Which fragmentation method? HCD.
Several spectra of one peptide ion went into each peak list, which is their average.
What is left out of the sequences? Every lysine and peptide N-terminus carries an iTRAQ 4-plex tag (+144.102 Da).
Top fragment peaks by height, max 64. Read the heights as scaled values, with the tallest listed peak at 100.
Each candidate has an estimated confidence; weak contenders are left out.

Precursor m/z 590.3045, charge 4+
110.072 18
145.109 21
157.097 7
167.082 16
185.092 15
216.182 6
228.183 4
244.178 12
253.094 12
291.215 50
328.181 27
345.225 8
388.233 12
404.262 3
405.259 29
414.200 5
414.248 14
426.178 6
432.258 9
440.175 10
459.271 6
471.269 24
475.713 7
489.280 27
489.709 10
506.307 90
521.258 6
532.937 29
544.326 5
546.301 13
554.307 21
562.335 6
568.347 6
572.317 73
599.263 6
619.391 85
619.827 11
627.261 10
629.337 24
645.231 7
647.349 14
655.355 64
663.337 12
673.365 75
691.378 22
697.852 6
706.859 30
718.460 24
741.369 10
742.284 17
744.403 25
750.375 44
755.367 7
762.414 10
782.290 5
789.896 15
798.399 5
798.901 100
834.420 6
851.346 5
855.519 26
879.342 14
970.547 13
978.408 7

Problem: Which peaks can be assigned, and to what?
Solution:
110.072 immonium H
145.109 whole tag
157.097 internal-PS-CO
167.082 internal-PS-H2O
185.092 internal-PS
216.182 a1
244.178 b1
253.094 internal-HD
291.215 y1
345.225 b2
388.233 y2-NH3
404.262 a3
405.259 y2
414.248 b3-H2O
432.258 b3
471.269 b4-H2O
489.280 b4
506.307 y3
532.937 y13^3
554.307 y8^2
572.317 b5-H2O
619.391 y4
619.827 y9^2
627.261 internal-PSSSMH
663.337 y10^2
673.365 b6-H2O
691.378 b6
697.852 y11-H2O^2
706.859 y11^2
718.460 y5
741.369 y12-H2O^2
744.403 b7-H2O
750.375 y12^2
762.414 b7
789.896 y13-H2O^2
798.901 y13^2
834.420 y14^2
855.519 y6
970.547 y7

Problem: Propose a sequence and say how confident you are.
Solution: VTSGTTAPSSSMHDHVITNK - 0.99

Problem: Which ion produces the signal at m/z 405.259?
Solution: The ion observed at m/z 405.259 is y2. It represents the last 2 residues (NK), charge 1+.